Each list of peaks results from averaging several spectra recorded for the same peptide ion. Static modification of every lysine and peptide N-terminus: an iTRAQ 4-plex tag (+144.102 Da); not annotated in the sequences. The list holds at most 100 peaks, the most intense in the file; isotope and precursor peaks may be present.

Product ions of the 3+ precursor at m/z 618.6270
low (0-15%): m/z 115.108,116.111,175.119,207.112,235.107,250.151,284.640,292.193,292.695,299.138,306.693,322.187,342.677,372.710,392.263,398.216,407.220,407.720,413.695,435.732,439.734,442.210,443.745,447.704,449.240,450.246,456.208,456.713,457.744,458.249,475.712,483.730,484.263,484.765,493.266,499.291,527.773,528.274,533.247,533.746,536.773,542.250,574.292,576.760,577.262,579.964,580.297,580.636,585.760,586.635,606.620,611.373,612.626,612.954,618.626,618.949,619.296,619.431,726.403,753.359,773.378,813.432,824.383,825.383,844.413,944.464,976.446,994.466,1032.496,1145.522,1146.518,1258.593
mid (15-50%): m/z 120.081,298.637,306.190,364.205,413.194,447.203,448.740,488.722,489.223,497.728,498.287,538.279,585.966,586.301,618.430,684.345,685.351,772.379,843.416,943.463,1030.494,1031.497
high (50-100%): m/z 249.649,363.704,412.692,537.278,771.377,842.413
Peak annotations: 115.108 is reporter ion, 116.111 is reporter ion, 120.081 is immonium F, 175.119 is y1, 207.112 is SF-CO internal, 235.107 is SF internal, 249.649 is b3-H3PO4^2, 250.151 is b3-H3PO4^2 M+1, 298.637 is b3^2, 299.138 is b3^2 M+1, 306.190 is b4-H3PO4^2, 306.693 is b4-H3PO4^2 M+1, 322.187 is y2, 342.677 is y5^2, 363.704 is b5-H3PO4^2, 364.205 is b5-H3PO4^2 M+1, 407.220 is b6-H3PO4^2, 407.720 is b6-H3PO4^2 M+1, 412.692 is b5^2, 413.194 is b5^2 M+1, 413.695 is b5^2 M+2, 447.203 is b6-H2O^2, 447.704 is b6-H2O^2 M+1, 450.246 is y3, 456.208 is b6^2, 456.713 is b6^2 M+1, 457.744 is b7-H3PO4^2, 458.249 is b7-H3PO4^2 M+1, 493.266 is b8-H3PO4^2, 497.728 is b7-H2O^2, 498.287 is b3-H3PO4, 499.291 is b3-H3PO4 M+1, 533.247 is b8-H2O^2, 533.746 is b8-H2O^2 M+1, 536.773 is b9-H3PO4^2, 537.278 is y4, 538.279 is y4 M+1, 542.250 is b8^2, 576.760 is b9-H2O^2, 577.262 is b9-H2O^2 M+1, 585.966 is precursor-H3PO4^3, 586.301 is precursor-H3PO4^3 M+1, 586.635 is precursor-H3PO4^3 M+2, 611.373 is b4-H3PO4, 612.626 is precursor-H2O^3, 612.954 is precursor-H2O^3 M+1, 618.626 is precursor^3, 684.345 is y5, 685.351 is y5 M+1, 726.403 is b5-H3PO4, 771.377 is y6, 772.379 is y6 M+1, 773.378 is y6 M+2, 813.432 is b6-H3PO4, 824.383 is b5, 825.383 is b5 M+1, 842.413 is y7, 843.416 is y7 M+1, 844.413 is y7 M+2, 943.463 is y8, 944.464 is y8 M+1, 1030.494 is y9, 1031.497 is y9 M+1, 1032.496 is y9 M+2, 1145.522 is y10, 1146.518 is y10 M+1
Peptide: RNT(ph)IDSTASFSQFR
Reliability: 99%
Lower-ranked matches: none close
Chemical formula: C73[13C]3H121N23[15N]O28P
Calculated mass: 1852.8591 Da
Source protein: CDK5 and ABL1 enzyme substrate 1 (Cables1, Q9ESJ1)
Taxon: Mus musculus

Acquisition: Origin (species): Mus musculus. Fragmentation technique: HCD.